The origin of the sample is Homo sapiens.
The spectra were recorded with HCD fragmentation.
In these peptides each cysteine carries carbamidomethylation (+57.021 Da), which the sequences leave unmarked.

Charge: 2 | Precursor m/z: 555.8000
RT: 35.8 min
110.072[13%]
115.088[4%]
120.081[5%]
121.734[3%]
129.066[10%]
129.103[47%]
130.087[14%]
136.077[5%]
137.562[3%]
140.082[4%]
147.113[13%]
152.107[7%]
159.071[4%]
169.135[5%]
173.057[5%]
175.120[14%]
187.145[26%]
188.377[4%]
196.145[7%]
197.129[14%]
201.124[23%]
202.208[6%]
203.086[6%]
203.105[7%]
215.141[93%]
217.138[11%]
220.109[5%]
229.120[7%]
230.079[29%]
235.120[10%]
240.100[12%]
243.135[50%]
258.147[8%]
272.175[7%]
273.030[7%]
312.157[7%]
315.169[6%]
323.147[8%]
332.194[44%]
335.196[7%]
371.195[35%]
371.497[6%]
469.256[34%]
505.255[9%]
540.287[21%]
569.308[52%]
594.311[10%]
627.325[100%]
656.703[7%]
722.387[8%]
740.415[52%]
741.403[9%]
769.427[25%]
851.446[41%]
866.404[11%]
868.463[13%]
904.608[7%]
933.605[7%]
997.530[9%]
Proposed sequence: LEQISAHGQK - 99%
PTMs: none; Elemental formula: C47H79N15O16; Monoisotopic mass: 1109.5829 Da; Cleavages seen: 7 of 9; From protein: Protein FAM83H (FAM83H, Q6ZRV2); Residues: 1044-1053; Taxon: Homo sapiens
Fragment assignments: imm. H (110.072), y1-H2O (129.103), y1-NH3 (130.087), y1 (147.113), int IS (201.124), a2 (215.141), b2 (243.135), y2-NH3 (258.147), y3-NH3 (315.169), int HGQ (323.147), y3 (332.194), b3 (371.195), y4 (469.256), y5 (540.287), y6 (627.325), y7 (740.415), y8-NH3 (851.446), y8 (868.463)